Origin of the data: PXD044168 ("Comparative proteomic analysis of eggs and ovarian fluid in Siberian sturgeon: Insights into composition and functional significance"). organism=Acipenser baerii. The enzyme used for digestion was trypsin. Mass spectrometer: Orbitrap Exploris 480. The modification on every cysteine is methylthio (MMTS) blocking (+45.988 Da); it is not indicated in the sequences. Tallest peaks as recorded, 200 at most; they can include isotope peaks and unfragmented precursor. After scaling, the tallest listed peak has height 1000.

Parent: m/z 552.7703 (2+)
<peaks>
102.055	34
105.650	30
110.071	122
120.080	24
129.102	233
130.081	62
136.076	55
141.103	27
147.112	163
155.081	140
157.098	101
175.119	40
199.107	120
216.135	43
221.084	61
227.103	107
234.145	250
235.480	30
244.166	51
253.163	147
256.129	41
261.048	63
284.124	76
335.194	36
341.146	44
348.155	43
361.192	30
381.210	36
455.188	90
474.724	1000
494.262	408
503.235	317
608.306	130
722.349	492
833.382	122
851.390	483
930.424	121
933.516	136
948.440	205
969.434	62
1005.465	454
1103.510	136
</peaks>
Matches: {"VGPENNPYSK": 0.99}
PTMs: none
Calculated mass: 1103.5247 Da
Error: +1.2 ppm
Explained intensity: 82%
Backbone bonds with an ion: 8 of 9
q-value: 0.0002
Observed mass: 1103.526 Da
Interpreted peaks: 102.055 is imm(E), 129.102 is a2, 136.076 is imm(Y), 147.112 is y1, 155.081 is internal GP, 157.098 is b2, 199.107 is internal PE-CO, 216.135 is y2-H2O, 227.103 is internal PE, 234.145 is y2, 284.124 is internal GPE, 341.146 is internal PEN, 348.155 is internal PYS, 455.188 is internal PENN, 474.724 is y8 2+, 494.262 is y4, 503.235 is y9 2+, 608.306 is y5, 722.349 is y6, 833.382 is y7-H2O, 851.390 is y7, 930.424 is y8-H2O, 948.440 is y8, 1005.465 is y9